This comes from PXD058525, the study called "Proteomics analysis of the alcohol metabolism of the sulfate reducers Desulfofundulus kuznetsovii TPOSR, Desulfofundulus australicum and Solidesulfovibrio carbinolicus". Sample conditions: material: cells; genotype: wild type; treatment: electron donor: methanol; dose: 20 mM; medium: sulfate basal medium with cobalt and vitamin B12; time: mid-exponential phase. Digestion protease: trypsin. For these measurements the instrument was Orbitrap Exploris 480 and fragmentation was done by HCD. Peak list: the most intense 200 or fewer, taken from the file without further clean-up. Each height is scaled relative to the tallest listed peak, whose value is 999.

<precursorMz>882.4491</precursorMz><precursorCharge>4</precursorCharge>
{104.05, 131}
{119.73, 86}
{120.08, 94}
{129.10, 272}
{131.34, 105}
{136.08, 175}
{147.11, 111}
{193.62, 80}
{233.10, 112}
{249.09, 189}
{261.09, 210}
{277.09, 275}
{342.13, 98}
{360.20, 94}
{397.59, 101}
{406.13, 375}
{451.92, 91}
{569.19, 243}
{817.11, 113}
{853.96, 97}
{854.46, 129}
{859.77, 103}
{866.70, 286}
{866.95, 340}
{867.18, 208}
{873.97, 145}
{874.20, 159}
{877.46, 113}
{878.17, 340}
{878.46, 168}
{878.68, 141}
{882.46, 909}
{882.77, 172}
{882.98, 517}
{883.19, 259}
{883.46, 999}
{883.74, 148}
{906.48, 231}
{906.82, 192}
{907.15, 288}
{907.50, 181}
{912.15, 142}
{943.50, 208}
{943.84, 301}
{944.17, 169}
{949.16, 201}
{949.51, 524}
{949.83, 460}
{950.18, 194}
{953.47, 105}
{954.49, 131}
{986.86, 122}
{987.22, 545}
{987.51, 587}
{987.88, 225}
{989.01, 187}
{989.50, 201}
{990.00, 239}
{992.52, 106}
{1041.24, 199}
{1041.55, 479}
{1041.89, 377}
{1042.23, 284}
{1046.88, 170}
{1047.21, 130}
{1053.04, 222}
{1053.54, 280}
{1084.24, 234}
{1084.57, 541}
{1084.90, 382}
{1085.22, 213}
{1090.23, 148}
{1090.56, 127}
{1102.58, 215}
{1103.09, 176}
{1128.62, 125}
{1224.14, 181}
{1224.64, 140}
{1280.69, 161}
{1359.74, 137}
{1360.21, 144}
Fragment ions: 104.05 (Imm-M), 129.10 (y_1-H2O), 136.08 (Imm-Y), 147.11 (y_1), 249.09 (a_2), 277.09 (b_2), 360.20 (y_3-NH3), 406.13 (b_3), 569.19 (b_4), 877.46 (y_24^3), 906.48 (y_25^3), 949.16 (y_26^3), 953.47 (y_17^2), 986.86 (y_27^3), 989.01 (y_18^2), 989.50 (y_18^2 isotope), 990.00 (y_18^2 2nd isotope), 1053.04 (y_19^2), 1053.54 (y_19^2 isotope), 1084.24 (y_29^3), 1084.57 (y_29^3 isotope), 1084.90 (y_29^3 2nd isotope), 1102.58 (y_20^2)
What it could be: {"M[Oxidation]EEYLQSALEIVKAQAGSRPMTEEEILSMVK": 0.90}
Modified residues: oxidation on M1 | Elemental formula: C151H252N38O52S3 | Backbone bonds with an ion: 11 of 30 | From protein: Transcriptional regulator (C3Y92_04725, A0A4P6HHI4) | Precursor neutral mass: 3525.767 Da